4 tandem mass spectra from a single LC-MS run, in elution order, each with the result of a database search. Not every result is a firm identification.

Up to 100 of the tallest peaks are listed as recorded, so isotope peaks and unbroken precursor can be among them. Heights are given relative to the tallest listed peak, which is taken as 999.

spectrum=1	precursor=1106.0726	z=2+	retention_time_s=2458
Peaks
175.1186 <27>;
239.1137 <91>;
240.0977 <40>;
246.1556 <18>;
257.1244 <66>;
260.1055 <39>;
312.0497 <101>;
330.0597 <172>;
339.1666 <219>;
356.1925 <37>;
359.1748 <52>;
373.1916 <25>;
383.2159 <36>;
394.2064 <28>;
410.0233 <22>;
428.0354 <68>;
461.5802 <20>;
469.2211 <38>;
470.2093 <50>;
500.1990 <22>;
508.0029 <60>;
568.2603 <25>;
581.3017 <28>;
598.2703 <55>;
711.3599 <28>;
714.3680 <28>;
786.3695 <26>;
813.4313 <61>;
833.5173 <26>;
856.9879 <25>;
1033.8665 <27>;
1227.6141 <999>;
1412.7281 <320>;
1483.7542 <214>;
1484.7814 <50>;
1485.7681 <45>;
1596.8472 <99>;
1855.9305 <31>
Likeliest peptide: QQVMQIAGKPSTEVTMVHAR [0.98]
Matched peaks: 175.1186 y1; 239.1137 b2-H2O; 240.0977 b2-NH3; 246.1556 y2; 257.1244 b2; 260.1055 internal-MQ; 339.1666 b3-NH3; 356.1925 b3; 359.1748 internal-QVM; 373.1916 internal-MQI; 383.2159 y3; 469.2211 b4-H2O; 470.2093 b4-NH3; 598.2703 b5-NH3; 714.3680 y6; 813.4313 y7; 1227.6141 y11; 1412.7281 y13; 1483.7542 y14; 1596.8472 y15; 1855.9305 y17

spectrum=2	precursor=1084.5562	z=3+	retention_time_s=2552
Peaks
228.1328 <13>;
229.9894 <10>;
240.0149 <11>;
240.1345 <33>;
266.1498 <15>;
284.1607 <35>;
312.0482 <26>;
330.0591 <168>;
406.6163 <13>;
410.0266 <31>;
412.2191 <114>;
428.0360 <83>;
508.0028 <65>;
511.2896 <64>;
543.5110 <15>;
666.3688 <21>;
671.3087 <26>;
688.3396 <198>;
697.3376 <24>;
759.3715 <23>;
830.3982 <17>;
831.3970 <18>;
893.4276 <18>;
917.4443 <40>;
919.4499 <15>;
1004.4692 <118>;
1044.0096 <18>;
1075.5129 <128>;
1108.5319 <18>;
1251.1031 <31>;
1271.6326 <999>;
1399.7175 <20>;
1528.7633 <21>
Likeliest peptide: KLPSVQVADVEATQQEEKPVASSAAPASSGNR [0.90]
Matched peaks: 228.1328 internal-VQ; 240.1345 internal-AAP; 266.1498 internal-PSV-H2O; 284.1607 internal-PSV; 412.2191 internal-PSVQ; 671.3087 y7-NH3; 688.3396 y7; 759.3715 y8; 830.3982 y9; 893.4276 y18++; 917.4443 y10; 1004.4692 y11; 1075.5129 y12; 1271.6326 y14; 1399.7175 y15; 1528.7633 y16

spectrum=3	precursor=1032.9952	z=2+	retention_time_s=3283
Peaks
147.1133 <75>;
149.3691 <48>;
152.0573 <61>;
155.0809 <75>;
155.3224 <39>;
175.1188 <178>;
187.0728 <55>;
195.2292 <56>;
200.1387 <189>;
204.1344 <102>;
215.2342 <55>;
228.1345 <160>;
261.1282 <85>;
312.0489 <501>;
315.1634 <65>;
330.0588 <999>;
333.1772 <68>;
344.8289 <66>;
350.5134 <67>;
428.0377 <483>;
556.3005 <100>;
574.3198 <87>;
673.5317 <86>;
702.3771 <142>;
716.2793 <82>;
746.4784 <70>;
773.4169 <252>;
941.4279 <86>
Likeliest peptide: NLGSDDNTTQFVAGALQEGK [0.45]; else NLGSDDNTTQFVAGAIQEGK [0.45]
Matched peaks (first sequence): 147.1133 y1; 200.1387 a2; 204.1344 y2; 228.1345 b2; 315.1634 y3-H2O; 333.1772 y3; 574.3198 y5; 702.3771 y7; 716.2793 b7; 773.4169 y8

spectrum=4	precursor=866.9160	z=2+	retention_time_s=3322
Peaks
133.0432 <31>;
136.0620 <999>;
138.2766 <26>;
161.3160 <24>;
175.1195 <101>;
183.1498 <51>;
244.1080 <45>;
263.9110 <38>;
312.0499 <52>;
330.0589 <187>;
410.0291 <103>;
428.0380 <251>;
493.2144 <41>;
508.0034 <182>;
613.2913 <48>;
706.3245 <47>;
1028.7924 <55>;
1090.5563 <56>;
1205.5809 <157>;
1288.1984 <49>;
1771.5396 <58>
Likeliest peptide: GWGNIDVATLSQNSDR [0.90]
Matched peaks: 175.1195 y1; 244.1080 b2; 706.3245 y6; 1090.5563 y10; 1205.5809 y11

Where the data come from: Runs appear to be phosphoproteomic analyses (HAMMOC phosphopeptide enrichment) of Klebsiella pneumoniae and a magA-related sample. Protease for the digest: trypsin.